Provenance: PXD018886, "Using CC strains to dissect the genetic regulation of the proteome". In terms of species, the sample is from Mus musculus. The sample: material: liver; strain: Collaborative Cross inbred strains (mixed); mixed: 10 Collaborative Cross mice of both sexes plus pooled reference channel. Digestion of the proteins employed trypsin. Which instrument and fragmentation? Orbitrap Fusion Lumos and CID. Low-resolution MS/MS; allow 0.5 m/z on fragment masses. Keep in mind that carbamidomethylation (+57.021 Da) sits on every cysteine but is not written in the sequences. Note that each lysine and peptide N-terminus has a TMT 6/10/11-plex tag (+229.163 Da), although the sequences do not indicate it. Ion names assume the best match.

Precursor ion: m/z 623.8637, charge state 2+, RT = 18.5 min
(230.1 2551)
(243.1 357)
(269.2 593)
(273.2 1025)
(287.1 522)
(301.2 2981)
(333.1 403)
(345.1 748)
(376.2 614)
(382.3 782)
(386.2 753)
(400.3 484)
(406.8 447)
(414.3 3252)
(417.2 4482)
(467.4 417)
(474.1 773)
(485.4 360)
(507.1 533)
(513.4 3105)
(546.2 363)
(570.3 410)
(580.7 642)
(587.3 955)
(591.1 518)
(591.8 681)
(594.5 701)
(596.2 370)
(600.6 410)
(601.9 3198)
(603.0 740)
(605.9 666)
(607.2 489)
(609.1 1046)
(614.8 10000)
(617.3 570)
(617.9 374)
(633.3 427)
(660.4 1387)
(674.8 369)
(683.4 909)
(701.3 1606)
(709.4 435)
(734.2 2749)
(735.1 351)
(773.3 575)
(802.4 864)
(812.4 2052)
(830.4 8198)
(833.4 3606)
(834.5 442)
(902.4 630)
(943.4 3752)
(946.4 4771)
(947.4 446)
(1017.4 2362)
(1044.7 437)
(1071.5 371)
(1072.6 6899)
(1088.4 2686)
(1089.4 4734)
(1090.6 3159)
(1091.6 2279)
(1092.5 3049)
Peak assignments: y(3) at 417.2, y(4) at 546.2, y(5) at 633.3, y(6) at 734.2, y(7) at 833.4, y(8) at 946.4, b(1) at 301.2, b(2) at 414.3, b(3) at 513.4, b(5) at 701.3, b(6) at 830.4, b(7) at 943.4, b(8) at 1072.6, y(2)-NH3 at 287.1, y(3)-NH3 at 400.3, b(4)-H2O at 596.2, b(5)-H2O at 683.4, b(6)-H2O at 812.4, a(1) at 273.2, a(2) at 386.2, a(3) at 485.4, a(6) at 802.4, precursor-H2O^2 at 614.8, y(6) 13C at 735.1, y(7) 13C at 834.5, y(8) 13C at 947.4
Interpretation: ALVTSELER (firm)
Modifications: only the fixed ones
Molecular formula: C51[13C]4H96N13[15N]O18
Calculated monoisotopic mass: 1245.7132 Da
Mass error: -0.2 ppm
Backbone bonds with an ion: 8 of 8
From protein: Protein FAM136A (Fam136a, Q9CR98)
Protein's organism: Mus musculus
Specificity: one end was not made by the enzyme
Order not shown by the fragments: none